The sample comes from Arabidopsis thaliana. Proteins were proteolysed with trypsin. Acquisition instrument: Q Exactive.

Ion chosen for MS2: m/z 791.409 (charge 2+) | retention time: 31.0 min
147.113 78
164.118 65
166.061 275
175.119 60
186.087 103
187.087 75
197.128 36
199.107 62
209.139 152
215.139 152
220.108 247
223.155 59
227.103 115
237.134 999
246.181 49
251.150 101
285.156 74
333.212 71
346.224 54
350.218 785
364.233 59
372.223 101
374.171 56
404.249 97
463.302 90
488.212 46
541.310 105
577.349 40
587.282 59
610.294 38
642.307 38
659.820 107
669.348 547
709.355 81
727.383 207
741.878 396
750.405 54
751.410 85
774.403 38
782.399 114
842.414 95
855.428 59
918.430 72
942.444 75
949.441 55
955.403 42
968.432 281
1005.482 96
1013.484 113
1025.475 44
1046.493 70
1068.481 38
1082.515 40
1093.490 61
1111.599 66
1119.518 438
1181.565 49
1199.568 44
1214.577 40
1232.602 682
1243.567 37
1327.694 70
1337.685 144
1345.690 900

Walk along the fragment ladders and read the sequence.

Precursor m/z = 791.409, charge = 2+, neutral mass = 1580.803 Da.

y ladder (C-terminus first), start = water + proton (19.018):
y1 147.113: +128.095 = K
y2 246.181: +99.068 = V
y3 333.212: +87.031 = S
y4 404.249: +71.037 = A
y5 541.310: +137.061 = H
y6 727.383: +186.073 = W
y7 842.414: +115.031 = D
y8 1005.482: +163.068 = Y
y9 1119.518: +114.036 = N
y10 1232.602: +113.084 = L/I
y11 1345.690: +113.088 = L/I
Spacing between the final y ion and MH+: 236.12 = perhaps H + V (order unknown)

The b ions, taken from the N-terminus, build up from a proton (1.007):
b2 237.134: +236.127 = perhaps H + V (order unknown)
b3 350.218: +113.084 = L/I
b4 463.302: +113.084 = L/I
b5 577.349: +114.047 = N
b7 855.428: +278.079 = perhaps D + Y, or M + M(+15.99) (order unknown)

These steps get as far as [gap 236.127]LLNYDWHASVK, leaving the gaps open. L = Leu or Ile.

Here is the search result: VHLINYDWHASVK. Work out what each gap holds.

236.127 = VH (calculated 236.127)
Calculated mass 1580.810 Da; observed 1580.803 Da.

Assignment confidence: 99%
Explained peaks: y1 at 147.113, a2 at 209.139, internal HL-CO at 223.155, b2 at 237.134, y2 at 246.181, internal HL at 251.150, y3 at 333.212, b3 at 350.218, internal HLI at 364.233, y4 at 404.249, b4 at 463.302, y5 at 541.310, b5 at 577.349, b11-H2O^2 at 659.820, b12-H2O^2 at 709.355, y6 at 727.383, y12^2 at 741.878, prec-H2O^2 at 782.399, y7 at 842.414, b7 at 855.428, y8 at 1005.482, y9 at 1119.518, y10 at 1232.602, y11 at 1345.690